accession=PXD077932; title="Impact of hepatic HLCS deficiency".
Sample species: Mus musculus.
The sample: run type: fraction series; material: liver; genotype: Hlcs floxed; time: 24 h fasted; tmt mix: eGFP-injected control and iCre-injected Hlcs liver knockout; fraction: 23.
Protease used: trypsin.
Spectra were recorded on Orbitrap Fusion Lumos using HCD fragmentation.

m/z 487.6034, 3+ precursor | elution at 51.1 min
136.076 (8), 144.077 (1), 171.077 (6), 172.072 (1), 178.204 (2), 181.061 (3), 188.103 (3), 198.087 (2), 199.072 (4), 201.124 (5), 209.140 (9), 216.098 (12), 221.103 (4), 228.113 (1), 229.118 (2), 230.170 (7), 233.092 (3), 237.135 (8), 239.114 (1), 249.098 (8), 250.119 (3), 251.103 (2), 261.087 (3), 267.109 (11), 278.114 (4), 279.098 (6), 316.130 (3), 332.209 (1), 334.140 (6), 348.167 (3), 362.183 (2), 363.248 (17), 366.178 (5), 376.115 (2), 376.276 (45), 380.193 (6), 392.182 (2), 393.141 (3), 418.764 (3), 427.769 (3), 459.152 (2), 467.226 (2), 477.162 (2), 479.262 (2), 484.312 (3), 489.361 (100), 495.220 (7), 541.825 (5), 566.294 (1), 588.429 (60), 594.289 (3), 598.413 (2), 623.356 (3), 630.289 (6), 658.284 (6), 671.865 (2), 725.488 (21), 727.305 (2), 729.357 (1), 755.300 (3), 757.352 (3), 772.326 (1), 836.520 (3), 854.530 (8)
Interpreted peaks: [(376.276, "y1"), (489.361, "y2"), (588.429, "y3"), (725.488, "y4"), (363.248, "y4^2"), (854.530, "y5"), (427.769, "y5^2"), (484.312, "y6^2"), (541.825, "y7^2"), (623.356, "y8^2"), (216.098, "b2"), (836.520, "y5-H2O"), (418.764, "y5-H2O^2"), (671.865, "y9-NH3^2"), (198.087, "b2-H2O"), (199.072, "b2-NH3"), (477.162, "b4-NH3"), (188.103, "a2"), (201.124, "DI-CO internal"), (209.140, "HV-CO internal"), (229.118, "DI internal"), (237.135, "HV internal"), (239.114, "EH-CO internal"), (249.098, "EH-H2O internal"), (250.119, "NY-CO internal"), (251.103, "YD-CO internal"), (267.109, "EH internal"), (278.114, "NY internal"), (279.098, "YD internal"), (348.167, "EHV-H2O internal"), (362.183, "IEH-H2O internal"), (366.178, "EHV internal"), (380.193, "IEH internal"), (392.182, "YDI internal"), (393.141, "NYD internal"), (479.262, "IEHV internal"), (495.220, "DIEH internal"), (136.076, "Y immonium"), (230.170, "intact tag")]
Best candidate: TNYDIEHVIK[+229.1629] (99%)
Elemental formula: C63[13C]4H106N15[15N]O20
Monoisotopic mass: 1459.7874 Da
Matched intensity: 85%
Bonds covered: 8 of 9
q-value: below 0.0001
Protein: Annexin A6 (Anxa6, P14824)
Protein positions: 570-579
Precursor neutral mass: 1459.788 Da